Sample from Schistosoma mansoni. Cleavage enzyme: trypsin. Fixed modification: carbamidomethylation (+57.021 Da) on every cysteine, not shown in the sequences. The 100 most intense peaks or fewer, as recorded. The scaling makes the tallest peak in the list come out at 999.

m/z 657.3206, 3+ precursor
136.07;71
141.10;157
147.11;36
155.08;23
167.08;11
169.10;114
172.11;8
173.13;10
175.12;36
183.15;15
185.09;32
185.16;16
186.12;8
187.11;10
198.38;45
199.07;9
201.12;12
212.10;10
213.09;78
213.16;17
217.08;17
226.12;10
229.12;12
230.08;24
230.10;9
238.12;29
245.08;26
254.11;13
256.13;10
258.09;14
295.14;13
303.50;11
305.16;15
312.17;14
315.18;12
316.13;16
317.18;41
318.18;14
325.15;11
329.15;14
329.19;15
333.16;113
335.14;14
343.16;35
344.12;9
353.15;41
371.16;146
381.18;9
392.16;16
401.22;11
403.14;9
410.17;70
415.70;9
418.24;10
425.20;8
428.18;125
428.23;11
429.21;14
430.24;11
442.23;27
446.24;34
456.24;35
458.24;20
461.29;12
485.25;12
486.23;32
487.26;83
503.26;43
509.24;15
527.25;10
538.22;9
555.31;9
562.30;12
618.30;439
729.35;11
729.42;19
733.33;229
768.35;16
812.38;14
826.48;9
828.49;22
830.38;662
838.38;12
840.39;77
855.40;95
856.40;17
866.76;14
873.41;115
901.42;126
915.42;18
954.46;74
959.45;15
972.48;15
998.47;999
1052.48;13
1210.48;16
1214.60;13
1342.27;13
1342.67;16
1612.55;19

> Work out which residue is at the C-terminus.
R = arginine.

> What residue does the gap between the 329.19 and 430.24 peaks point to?
Difference 101.05, in line with threonine (T) (residue mass 101.05).

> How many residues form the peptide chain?
Length: 20 residues.

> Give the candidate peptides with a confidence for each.
QGFLGPGTDVPAPDMGTGPR
Confidence: 0.99

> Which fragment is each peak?
y1: 175.12
y3: 329.19
y4: 430.24
y5: 487.26
y6: 618.30
y7: 733.33
y8: 830.38
y8^2+: 415.70
y9: 901.42
y10: 998.47
b3: 333.16
b4: 446.24
b5: 503.26
b9: 873.41
b10: 972.48
y3-17: 312.17
y8-18: 812.38
b3-17: 316.13
b4-18: 428.23
b4-17: 429.21
b5-18: 485.25
b5-17: 486.23
b9-18: 855.40
b10-18: 954.46
a3: 305.16
a4: 418.24
internal-PA-28: 141.10
internal-GP: 155.08
internal-PA: 169.10
internal-PD-28: 185.09
internal-TD-18: 199.07
internal-GPG: 212.10
internal-PD: 213.09
internal-TD: 217.08
internal-PGT-18: 238.12
internal-PGT: 256.13
internal-GFL: 318.18
internal-PDM: 344.12
internal-PGTD: 371.16
internal-PAPD: 381.18
b9-18 isotope: 856.40

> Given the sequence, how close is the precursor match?
The deviation from the calculated m/z of 657.3194 is +1.8 ppm.

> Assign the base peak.
Assignment for m/z 998.47: y10, i.e. the last 10 residues (PAPDMGTGPR), charge 1+.

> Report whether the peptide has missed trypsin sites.
None were missed.